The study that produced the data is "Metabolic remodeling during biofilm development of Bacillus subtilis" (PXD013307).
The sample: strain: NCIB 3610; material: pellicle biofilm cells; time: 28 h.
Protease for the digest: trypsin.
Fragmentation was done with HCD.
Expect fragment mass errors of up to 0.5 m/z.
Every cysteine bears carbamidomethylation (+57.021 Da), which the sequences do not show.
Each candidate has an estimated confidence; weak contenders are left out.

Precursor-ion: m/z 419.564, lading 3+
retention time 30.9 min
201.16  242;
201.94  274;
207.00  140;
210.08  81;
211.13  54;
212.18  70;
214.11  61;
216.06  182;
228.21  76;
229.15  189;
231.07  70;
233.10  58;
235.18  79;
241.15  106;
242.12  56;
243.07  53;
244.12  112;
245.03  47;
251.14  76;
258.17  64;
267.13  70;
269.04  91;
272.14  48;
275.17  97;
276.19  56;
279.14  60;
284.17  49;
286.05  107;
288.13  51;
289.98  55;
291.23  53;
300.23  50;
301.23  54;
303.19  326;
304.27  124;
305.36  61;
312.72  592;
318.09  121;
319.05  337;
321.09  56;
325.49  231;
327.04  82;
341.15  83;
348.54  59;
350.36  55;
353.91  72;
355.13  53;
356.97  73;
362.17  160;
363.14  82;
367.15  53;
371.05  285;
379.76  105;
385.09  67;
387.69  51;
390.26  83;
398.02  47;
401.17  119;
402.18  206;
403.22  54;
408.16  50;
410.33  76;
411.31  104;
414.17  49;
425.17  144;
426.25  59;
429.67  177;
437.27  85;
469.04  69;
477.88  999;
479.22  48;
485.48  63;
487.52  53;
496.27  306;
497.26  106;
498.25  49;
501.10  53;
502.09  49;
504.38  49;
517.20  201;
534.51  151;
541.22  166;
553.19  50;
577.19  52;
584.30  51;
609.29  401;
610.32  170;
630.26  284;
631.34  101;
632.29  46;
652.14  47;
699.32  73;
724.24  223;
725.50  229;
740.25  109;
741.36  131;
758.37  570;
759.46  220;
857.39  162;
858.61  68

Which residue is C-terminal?
Arginine, R.

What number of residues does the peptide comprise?
11 residues in total.

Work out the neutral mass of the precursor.
It is 1255.670 Da, since (m/z − 1.00728) × 3 gives that value.

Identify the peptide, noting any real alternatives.
NGMPVQLDVKR
Chance of being right: 99%

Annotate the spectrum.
{"y8++ or b9++": 477.88, "y6": 758.37, "y8+++": 319.05, "y2": 303.19, "y5": 630.26, "y6 isotope": 759.46, "y3": 402.18, "y4": 517.20, "y7++": 429.67, "y7": 857.39, "y6-NH3": 741.36, "b7": 740.25, "b3-NH3 or y2-NH3": 286.05, "b5-H2O++": 241.15, "y6++": 379.76, "y5 isotope": 631.34, "y3 isotope": 403.22}

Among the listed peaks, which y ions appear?
y2, y3, y4, y5, y6, y7 and y8.

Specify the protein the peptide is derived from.
scyllo-inositol 2-dehydrogenase (NAD(+)) (iolX, P40332), residues 327 to 337.

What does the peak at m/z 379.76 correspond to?
At m/z 379.76: y6++, corresponding to the last 6 residues (QLDVKR), charge 2+.

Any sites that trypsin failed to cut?
1 left uncut: after K10.